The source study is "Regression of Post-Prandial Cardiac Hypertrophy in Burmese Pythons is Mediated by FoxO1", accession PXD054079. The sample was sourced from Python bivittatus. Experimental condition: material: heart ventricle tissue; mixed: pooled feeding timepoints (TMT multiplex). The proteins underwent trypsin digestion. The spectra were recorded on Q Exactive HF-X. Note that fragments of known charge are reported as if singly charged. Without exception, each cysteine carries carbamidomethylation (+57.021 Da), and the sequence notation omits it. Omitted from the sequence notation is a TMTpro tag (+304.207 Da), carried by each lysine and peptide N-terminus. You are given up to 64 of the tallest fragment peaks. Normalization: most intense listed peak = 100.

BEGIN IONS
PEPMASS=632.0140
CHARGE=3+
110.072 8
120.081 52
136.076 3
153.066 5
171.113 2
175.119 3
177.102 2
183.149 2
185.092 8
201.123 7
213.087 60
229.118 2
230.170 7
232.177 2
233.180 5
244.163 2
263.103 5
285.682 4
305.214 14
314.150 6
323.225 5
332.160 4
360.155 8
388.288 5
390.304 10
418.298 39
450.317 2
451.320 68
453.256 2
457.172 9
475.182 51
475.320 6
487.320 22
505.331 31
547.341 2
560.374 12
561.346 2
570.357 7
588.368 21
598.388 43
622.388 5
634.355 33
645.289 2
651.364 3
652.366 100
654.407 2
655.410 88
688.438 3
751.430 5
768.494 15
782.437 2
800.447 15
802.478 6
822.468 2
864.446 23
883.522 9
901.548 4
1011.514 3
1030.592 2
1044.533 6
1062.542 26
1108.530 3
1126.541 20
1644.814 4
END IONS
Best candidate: ISM(ox)PDFDLGFK, firm
Mods: oxidation on M3
Monoisotopic mass: 1893.0203 Da
Precursor error: -0.1 ppm
Explained intensity: 84%
Backbone bonds with an ion: 9 of 10
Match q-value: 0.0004
Protein's organism: Python bivittatus
Interpreted peaks: 451.320 y1 | 598.388 y2 | 655.410 y3 | 768.494 y4 | 883.522 y5 | 1030.592 y6 | 418.298 b1 | 505.331 b2 | 652.366 b3 | 864.446 b5 | 1011.514 b6 | 1126.541 b7 | 487.320 b2-H2O | 588.368 b3-CH4SO | 634.355 b3-H2O | 800.447 b5-CH4SO | 1062.542 b7-CH4SO | 1108.530 b7-H2O | 390.304 a1 | 171.113 internal LG | 185.092 internal PD-CO | 201.123 internal DL-CO | 213.087 internal PD | 229.118 internal DL | 263.103 internal DF | 360.155 internal PDF | 475.182 internal PDFD | 645.289 internal PDFDLG | 120.081 imm(F) | 305.214 tag ion